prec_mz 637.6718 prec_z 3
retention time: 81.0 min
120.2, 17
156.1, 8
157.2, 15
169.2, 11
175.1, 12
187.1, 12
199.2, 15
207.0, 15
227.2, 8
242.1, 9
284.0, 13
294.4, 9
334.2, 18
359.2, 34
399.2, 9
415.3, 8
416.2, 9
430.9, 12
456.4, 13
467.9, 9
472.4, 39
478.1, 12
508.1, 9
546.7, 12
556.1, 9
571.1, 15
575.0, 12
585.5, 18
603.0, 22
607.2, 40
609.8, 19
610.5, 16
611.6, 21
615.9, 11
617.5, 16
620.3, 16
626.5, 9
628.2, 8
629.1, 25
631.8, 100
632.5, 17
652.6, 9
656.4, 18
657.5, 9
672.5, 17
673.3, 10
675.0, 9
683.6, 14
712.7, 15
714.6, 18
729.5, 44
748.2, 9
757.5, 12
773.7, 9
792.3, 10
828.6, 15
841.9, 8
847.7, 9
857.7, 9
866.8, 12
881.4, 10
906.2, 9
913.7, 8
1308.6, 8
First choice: IIGMIQPDADGAGSLLSPR (almost certain, 99%)
Modified residues: none
Formula: C82H139N23O27S
Calculated monoisotopic mass: 1909.9931 Da
Matched intensity: 39%
Bonds covered: 10 of 18
From protein: LON peptidase substrate-binding domain-containing protein (BK022_18675, A0A1S1P367)
Position in protein: 55-73
Measured neutral mass: 1909.994 Da
Explained peaks: 631.8 -> prec-H2O+++, 729.5 -> y7, 472.4 -> y4, 359.2 -> y3, 611.6 -> b13-H2O++, 585.5 -> y5, 656.4 -> b6, 672.5 -> y6, 157.2 -> y1-H2O, 683.6 -> y14-H2O++, 175.1 -> y1, 673.3 -> y6 M+1, 657.5 -> b6 M+1, 857.7 -> y9, 628.2 -> y13++, 227.2 -> b2, 415.3 -> b4

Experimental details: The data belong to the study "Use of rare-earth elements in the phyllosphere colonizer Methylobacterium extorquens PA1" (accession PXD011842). The material is from Methylorubrum extorquens PA1. The sample: strain: PA1; material: bacterial cells; setting: in planta (Arabidopsis thaliana phyllosphere). The protein sample was treated with trypsin for digestion. Instrument: Orbitrap Fusion; fragmentation: HCD. Fragments were measured at unit resolution, so match them within 0.5 m/z.